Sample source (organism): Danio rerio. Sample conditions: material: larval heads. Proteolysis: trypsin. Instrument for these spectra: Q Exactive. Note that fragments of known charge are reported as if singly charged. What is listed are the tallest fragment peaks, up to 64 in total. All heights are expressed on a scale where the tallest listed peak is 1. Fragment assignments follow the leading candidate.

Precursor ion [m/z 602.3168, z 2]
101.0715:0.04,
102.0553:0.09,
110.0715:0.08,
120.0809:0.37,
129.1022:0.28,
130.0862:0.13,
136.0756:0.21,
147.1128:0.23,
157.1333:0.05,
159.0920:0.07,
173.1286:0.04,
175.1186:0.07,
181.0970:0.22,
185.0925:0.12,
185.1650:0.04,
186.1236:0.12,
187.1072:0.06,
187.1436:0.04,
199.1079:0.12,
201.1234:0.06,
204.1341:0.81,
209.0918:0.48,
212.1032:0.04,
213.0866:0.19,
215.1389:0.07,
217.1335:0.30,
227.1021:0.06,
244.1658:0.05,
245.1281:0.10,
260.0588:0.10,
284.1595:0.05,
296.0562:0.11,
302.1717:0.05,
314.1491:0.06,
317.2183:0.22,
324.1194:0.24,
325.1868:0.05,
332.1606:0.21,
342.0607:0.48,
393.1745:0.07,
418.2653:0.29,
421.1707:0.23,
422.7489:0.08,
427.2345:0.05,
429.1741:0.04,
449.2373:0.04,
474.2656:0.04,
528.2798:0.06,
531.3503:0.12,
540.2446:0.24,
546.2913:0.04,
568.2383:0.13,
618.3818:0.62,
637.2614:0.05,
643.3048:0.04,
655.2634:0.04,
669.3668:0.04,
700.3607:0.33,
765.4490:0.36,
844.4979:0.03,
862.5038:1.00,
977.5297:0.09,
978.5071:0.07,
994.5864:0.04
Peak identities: y1 at 147.1128, y2 at 204.1341, y3 at 317.2183, y4 at 418.2653, y5 at 531.3503, y6 at 618.3818, y7 at 765.4490, y8 at 862.5038, y9 at 977.5297, b2 at 227.1021, y1-18 at 129.1022, y1-17 at 130.0862, y2-18 at 186.1236, y2-17 at 187.1072, y8-18 at 844.4979, y8-18(2+) at 422.7489, b2-18 at 209.0918, b3-18 at 324.1194, b4-18 at 421.1707, b5-18 at 568.2383, a1 at 102.0553, a2 at 199.1079, SL-28 internal at 173.1286, PD-28 internal at 185.0925, LT-28 internal at 187.1436, SL internal at 201.1234, PD internal at 213.0866, LT internal at 215.1389, PF-28 internal at 217.1335, PF internal at 245.1281, SLT-18 internal at 284.1595, SLT internal at 302.1717, PFS-18 internal at 314.1491, PFS internal at 332.1606, FSLT internal at 449.2373, PFSLT internal at 546.2913, immonium F at 120.0809
Putative peptide: EPDPFSLTIGK 0.99
Chemical formula: C55H86N12O18
Calculated mass: 1202.6183 Da
Explained intensity: 74%
Bond coverage: 9 of 10
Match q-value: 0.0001
Protein's organism: Danio rerio